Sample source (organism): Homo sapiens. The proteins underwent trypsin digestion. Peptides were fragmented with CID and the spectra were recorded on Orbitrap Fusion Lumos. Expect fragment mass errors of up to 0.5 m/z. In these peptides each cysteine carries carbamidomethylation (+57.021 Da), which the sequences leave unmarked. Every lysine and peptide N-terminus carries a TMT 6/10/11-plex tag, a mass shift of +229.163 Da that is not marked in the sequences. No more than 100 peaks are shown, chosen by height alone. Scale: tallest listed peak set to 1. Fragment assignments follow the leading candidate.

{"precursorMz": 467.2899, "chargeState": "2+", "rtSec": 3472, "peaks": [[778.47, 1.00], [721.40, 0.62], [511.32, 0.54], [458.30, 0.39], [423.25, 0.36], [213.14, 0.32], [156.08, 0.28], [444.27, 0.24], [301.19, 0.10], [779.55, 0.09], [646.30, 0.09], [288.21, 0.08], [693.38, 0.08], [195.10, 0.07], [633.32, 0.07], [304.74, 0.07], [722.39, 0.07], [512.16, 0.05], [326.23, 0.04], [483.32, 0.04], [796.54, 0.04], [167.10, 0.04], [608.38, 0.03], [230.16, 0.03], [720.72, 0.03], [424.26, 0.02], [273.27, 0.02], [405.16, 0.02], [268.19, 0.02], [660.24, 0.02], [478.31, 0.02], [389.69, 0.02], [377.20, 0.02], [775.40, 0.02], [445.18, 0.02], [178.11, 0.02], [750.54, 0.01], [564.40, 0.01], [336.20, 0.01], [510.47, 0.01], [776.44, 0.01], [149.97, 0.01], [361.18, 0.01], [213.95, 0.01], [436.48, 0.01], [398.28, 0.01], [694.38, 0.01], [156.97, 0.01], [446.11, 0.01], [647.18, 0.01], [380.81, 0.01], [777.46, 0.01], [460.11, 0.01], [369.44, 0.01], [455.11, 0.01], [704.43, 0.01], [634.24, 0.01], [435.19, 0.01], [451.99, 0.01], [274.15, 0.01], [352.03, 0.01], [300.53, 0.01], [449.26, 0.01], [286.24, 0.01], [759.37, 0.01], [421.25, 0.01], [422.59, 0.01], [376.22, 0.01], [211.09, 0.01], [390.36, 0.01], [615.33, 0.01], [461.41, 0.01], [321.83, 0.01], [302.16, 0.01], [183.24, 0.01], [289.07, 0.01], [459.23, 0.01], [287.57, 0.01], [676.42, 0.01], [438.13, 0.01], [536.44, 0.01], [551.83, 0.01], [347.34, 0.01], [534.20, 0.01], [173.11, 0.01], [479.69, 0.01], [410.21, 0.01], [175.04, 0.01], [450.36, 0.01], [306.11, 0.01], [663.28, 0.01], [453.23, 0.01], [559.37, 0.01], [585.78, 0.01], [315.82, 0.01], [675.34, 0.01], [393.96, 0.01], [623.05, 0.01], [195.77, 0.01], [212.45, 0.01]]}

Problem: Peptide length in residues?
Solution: It contains 7 residues.

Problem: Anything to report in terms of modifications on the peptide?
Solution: No, there is none to report.

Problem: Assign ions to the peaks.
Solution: 156.08 (y1); 195.10 (y2-H2O); 213.14 (y2); 273.27 (a1); 301.19 (b1); 326.23 (y3); 405.16 (y4-H2O); 423.25 (y4); 424.26 (y4 iso1); 458.30 (parent-H2O++); 483.32 (a3); 511.32 (b3); 512.16 (b3 iso1); 608.38 (b4); 633.32 (y6); 634.24 (y6 iso1); 693.38 (a5); 721.40 (b5); 722.39 (b5 iso1); 778.47 (b6); 779.55 (b6 iso1)

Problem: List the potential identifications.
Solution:
#1 APLPLGH 0.99

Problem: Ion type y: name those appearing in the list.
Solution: y1, y2, y3, y4 and y6.